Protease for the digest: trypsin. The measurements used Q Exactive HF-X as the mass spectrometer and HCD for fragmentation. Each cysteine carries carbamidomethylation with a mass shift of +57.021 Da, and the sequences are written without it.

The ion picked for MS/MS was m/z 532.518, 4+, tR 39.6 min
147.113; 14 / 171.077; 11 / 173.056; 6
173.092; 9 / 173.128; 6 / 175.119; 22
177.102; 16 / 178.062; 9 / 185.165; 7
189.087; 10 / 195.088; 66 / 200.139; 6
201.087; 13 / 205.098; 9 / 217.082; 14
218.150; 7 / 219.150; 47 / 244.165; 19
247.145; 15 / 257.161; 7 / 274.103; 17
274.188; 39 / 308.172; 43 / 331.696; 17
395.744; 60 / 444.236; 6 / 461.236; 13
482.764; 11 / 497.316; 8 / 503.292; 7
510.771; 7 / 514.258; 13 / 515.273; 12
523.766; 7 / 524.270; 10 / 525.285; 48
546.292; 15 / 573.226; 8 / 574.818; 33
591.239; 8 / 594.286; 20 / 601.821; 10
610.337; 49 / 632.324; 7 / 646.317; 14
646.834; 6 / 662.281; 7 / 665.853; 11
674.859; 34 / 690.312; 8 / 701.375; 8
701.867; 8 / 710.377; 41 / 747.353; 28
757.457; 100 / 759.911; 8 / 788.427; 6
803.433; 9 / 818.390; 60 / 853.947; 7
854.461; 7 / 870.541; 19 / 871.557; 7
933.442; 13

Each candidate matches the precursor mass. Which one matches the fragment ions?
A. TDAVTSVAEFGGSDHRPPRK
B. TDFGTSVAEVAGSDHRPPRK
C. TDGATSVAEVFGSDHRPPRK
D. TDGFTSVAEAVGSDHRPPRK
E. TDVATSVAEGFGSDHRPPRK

TDGFTSVAEAVGSDHRPPRK (D).

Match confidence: 0.99
Assigned peaks:
147.113 y1
189.087 a2
217.082 b2
274.103 b3
395.744 y6^2
497.316 y4
525.285 y9^2
574.818 y10^2
591.239 b6-H2O
601.821 y11-NH3^2
610.337 y11^2
665.853 y12-H2O^2
674.859 y12^2
690.312 b7-H2O
701.375 y13-H2O^2
701.867 y13-NH3^2
710.377 y13^2
759.911 y14^2
803.433 y15^2
853.947 y16^2